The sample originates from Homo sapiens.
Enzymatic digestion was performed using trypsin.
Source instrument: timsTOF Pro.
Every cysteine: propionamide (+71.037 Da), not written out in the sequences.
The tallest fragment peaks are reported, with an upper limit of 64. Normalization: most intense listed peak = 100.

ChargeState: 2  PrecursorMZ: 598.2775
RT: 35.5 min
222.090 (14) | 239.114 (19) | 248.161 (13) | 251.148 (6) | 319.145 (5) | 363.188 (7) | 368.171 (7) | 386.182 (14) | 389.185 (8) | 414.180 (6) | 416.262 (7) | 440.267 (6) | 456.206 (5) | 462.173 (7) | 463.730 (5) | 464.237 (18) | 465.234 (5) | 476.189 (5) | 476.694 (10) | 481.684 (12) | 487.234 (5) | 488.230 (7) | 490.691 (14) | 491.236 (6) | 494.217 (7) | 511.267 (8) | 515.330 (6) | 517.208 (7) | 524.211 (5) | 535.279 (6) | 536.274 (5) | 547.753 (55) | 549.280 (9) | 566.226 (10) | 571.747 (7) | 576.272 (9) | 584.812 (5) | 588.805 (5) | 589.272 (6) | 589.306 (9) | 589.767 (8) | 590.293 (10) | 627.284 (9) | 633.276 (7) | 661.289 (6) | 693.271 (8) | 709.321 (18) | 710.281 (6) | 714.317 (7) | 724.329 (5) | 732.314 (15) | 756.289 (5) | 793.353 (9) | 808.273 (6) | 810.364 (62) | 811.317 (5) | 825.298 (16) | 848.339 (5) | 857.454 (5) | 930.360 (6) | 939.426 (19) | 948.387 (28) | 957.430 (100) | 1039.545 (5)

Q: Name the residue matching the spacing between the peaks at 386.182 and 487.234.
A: The match is threonine (T): gap 101.052, residue mass 101.048.

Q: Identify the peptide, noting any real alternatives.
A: THFTCATDTK
Conf.: confident

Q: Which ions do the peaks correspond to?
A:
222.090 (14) ? | 239.114 (19) b2 | 248.161 (13) y2 | 251.148 (6) ? | 319.145 (5) ? | 363.188 (7) y3 | 368.171 (7) b3-H2O | 386.182 (14) b3 | 389.185 (8) ? | 414.180 (6) ? | 416.262 (7) ? | 440.267 (6) ? | 456.206 (5) ? | 462.173 (7) ? | 463.730 (5) ? | 464.237 (18) y4 | 465.234 (5) ? | 476.189 (5) ? | 476.694 (10) ? | 481.684 (12) ? | 487.234 (5) b4 | 488.230 (7) ? | 490.691 (14) ? | 491.236 (6) ? | 494.217 (7) ? | 511.267 (8) ? | 515.330 (6) ? | 517.208 (7) ? | 524.211 (5) ? | 535.279 (6) y5 | 536.274 (5) ? | 547.753 (55) y9^2+ | 549.280 (9) ? | 566.226 (10) ? | 571.747 (7) ? | 576.272 (9) ? | 584.812 (5) ? | 588.805 (5) ? | 589.272 (6) p-H2O^2+ | 589.306 (9) ? | 589.767 (8) p-NH3^2+ | 590.293 (10) ? | 627.284 (9) ? | 633.276 (7) ? | 661.289 (6) ? | 693.271 (8) ? | 709.321 (18) y6 | 710.281 (6) ? | 714.317 (7) ? | 724.329 (5) ? | 732.314 (15) b6 | 756.289 (5) ? | 793.353 (9) y7-NH3 | 808.273 (6) ? | 810.364 (62) y7 | 811.317 (5) ? | 825.298 (16) ? | 848.339 (5) ? | 857.454 (5) ? | 930.360 (6) ? | 939.426 (19) y8-H2O | 948.387 (28) b8 | 957.430 (100) y8 | 1039.545 (5) ?